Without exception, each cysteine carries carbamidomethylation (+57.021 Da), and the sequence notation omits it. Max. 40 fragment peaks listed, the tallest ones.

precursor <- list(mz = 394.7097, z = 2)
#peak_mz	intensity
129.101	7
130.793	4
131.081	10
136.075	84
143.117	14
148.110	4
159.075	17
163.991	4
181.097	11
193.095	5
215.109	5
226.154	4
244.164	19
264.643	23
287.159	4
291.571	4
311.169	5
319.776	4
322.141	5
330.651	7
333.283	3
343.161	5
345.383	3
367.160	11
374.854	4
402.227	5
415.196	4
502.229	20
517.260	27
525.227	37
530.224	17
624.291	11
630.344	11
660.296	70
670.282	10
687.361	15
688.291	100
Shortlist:
* TGLN(deam)SAPK: secure
Chemical formula: C33H57N9O13
Theoretical neutral mass: 787.4076 Da
Intensity explained: 21%
Bond coverage: 5 of 7
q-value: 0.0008
Taxon: Caenorhabditis elegans
Order not fixed by the main ion series: S5-A6, P7-K8
Marked peaks:
- 129.101: y1-H2O
- 131.081: a2
- 159.075: b2
- 226.154: y2-H2O
- 244.164: y2
- 402.227: y4
- 517.260: y5
- 624.291: b7-H2O
- 630.344: y6
- 687.361: y7

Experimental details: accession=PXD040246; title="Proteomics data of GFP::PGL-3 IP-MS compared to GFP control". The sample comes from Caenorhabditis elegans. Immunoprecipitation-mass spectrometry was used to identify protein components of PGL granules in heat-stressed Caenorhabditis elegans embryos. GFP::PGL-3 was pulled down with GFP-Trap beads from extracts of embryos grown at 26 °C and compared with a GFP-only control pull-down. Sample conditions: material: embryos; treatment: heat stress (26 °C); extract: GFP-Trap immunoprecipitation. Protease: trypsin. MS instrument: Orbitrap Exploris 480 | fragmentation: HCD.